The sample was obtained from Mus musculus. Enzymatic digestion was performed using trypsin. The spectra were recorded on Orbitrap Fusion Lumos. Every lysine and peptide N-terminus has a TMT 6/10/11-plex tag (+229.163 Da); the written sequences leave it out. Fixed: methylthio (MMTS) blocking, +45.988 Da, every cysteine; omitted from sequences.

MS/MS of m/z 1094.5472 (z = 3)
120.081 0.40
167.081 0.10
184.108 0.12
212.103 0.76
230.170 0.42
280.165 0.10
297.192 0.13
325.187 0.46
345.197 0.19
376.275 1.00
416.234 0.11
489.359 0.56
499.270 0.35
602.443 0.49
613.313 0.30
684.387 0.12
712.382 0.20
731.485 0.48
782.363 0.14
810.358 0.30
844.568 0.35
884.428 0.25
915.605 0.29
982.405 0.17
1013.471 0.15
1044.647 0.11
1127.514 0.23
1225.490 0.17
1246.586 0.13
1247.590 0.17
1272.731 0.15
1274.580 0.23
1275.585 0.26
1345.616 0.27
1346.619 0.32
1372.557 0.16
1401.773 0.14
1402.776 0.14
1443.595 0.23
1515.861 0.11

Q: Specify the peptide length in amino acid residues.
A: Peptide length = 26 residues.

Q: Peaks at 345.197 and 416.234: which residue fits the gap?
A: Measured gap 71.037 versus residue mass 71.037: a match to alanine (A).

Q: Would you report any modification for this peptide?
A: Yes, phosphorylation on T3.

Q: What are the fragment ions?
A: y1 +K (376.28) | y2 +L (489.36) | y3 +L (602.44) | y4 +E (731.49) | y5 +L (844.57) | y6 +A (915.61) | y7 +E (1044.65) | y9 +NN (1272.73) | y10 +E (1401.77) | b1 +D (345.20) | b2 +A (416.23) | b5 +T(ph)NV (810.36) | b7 +GD (982.41) | b10 +EGG (1225.49) | b11 +F (1372.56) | b12 +A (1443.60) | b3-H3PO4 (499.27) | b4-H3PO4 (613.31) | b5-H3PO4 (712.38) | b7-H3PO4 (884.43) | b8-H3PO4 (1013.47) | b10-H3PO4 (1127.51) | b11-H3PO4 (1274.58) | b12-H3PO4 (1345.62) | a5 (782.36) | internal PN-CO (184.11) | internal PN (212.10) | internal PNI (325.19) | imm. F (120.08) | whole tag (230.17) | b11-H3PO4 13C (1275.59) | b12-H3PO4 13C (1346.62) | y10 13C (1402.78)

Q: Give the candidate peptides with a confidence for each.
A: DAT(ph)NVGDEGGFAPNILENNEALELLK (prob. 99%)